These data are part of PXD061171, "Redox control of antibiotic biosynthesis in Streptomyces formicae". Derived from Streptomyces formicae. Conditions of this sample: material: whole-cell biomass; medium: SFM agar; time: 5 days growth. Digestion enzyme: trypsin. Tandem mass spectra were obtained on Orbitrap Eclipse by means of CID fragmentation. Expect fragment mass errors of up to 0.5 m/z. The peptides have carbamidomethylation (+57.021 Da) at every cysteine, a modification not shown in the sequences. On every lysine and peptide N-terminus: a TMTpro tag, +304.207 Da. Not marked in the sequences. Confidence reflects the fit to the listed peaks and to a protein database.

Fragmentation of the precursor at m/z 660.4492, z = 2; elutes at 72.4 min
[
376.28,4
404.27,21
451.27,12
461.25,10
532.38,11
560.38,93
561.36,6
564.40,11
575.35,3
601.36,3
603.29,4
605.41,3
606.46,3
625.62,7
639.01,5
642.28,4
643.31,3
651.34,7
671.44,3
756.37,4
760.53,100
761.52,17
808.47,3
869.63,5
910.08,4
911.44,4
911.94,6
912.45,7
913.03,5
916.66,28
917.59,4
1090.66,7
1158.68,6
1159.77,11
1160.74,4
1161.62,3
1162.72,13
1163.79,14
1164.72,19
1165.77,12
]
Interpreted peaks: [(376.28, "a(1)"), (404.27, "b(1)"), (451.27, "y(1)"), (461.25, "b(2)"), (532.38, "a(3)"), (560.38, "b(3)"), (561.36, "b(3) 13C"), (564.40, "y(2)"), (756.37, "b(5)"), (760.53, "y(4)"), (761.52, "y(4) 13C"), (869.63, "b(6)"), (916.66, "y(6)"), (917.59, "y(6) 13C")]
Match: VGVPVLK [almost certain, 99%]
Formula: C50[13C]14H112N10[15N]4O14 | Calculated mass: 1318.8834 Da | Explained intensity: 67% | Bond coverage: 5 of 6 | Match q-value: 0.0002 | Order not shown by the fragments: P4-V5